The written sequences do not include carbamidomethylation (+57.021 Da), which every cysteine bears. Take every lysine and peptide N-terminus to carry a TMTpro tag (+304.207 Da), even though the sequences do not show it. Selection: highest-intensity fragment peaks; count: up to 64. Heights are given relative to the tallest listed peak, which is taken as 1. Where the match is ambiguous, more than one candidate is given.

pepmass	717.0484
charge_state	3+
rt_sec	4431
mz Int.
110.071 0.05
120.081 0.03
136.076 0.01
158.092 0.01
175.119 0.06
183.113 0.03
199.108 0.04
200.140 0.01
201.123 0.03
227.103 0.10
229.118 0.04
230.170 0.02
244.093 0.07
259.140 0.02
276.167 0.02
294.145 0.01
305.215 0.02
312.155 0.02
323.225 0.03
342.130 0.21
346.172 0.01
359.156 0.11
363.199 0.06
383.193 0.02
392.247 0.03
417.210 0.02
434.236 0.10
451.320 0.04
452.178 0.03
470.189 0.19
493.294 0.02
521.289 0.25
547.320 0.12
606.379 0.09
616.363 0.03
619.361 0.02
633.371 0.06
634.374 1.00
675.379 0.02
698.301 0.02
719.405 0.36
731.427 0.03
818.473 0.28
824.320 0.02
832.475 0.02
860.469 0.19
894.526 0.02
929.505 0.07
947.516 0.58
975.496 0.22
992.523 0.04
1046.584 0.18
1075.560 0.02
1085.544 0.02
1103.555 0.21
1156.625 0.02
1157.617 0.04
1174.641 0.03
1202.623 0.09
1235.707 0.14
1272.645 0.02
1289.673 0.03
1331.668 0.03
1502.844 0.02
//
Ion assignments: y1 +R (175.119), y2 +T (276.167), y3 +S (363.199), y4 +A (434.236), y5 +L (547.320), y7 +TA (719.405), y8 +V (818.473), y9 +E (947.516), y10 +V (1046.584), y11 +Q (1174.641), y12 +D (1289.673), b1 +S (392.247), b2 +E (521.289), b3 +L (634.374), b4 +P (731.427), b5 +E (860.469), b6 +D (975.496), b7 +Q (1103.555), b8 +V (1202.623), b9 +E (1331.668), y1-NH3 (158.092), y2-NH3 (259.140), y3-NH3 (346.172), y4-NH3 (417.210), y9-H2O (929.505), y11-H2O (1156.625), y11-NH3 (1157.617), y12-NH3 (1272.645), b3-H2O (616.363), b7-H2O (1085.544), a2 (493.294), a3 (606.379), a5 (832.475), a7 (1075.560), internal VT-H2O (183.113), internal PE-CO (199.108), internal VT (201.123), internal PE (227.103), internal VE (229.118), internal DQ (244.093), internal PED (342.130), internal PEDQ (470.189), internal PEDQVE (698.301), intact tag (305.215)
Top hit: SELPEDQVEVTALASTR [secure]
Mods: only the fixed ones
Formula: C85[13C]7H154N22[15N]2O34
Precursor error: -0.1 ppm
Intensity explained: 88%
Protein match: Diacylglycerol lipase-alpha (Dagla, Q5YLM1)
Protein positions: 566-582
Stretches of unproven order: T11-A12

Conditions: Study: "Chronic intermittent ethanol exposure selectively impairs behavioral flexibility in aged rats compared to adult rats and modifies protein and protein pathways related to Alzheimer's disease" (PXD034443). Organism of origin: Rattus norvegicus. The peptides result from digestion with trypsin. Instrument used: Q Exactive HF.